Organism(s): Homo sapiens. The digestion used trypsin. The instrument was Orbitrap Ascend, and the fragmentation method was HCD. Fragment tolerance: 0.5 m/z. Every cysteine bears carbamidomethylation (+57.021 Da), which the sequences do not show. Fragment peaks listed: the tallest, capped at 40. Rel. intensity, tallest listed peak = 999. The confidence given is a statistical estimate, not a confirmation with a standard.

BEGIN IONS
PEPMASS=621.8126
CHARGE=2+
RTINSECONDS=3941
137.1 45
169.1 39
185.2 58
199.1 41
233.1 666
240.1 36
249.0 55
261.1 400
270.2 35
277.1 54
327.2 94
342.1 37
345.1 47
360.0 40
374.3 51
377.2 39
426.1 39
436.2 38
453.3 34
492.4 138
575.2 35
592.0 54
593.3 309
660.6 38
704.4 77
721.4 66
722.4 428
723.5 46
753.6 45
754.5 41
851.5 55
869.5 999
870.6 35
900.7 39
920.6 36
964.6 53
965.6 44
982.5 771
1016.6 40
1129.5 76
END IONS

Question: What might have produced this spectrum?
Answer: LFIFETFCR[+10.0083] - 0.99

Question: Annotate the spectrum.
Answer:
185.2  y1+
345.1  y2+
593.3  y4+
722.4  y5+
869.5  y6+
982.5  y7+
1129.5  y8+
261.1  b2+
374.3  b3+
327.2  y2-H2O+
575.2  y4-H2O+
704.4  y5-H2O+
851.5  y6-H2O+
964.6  y7-H2O+
233.1  a2+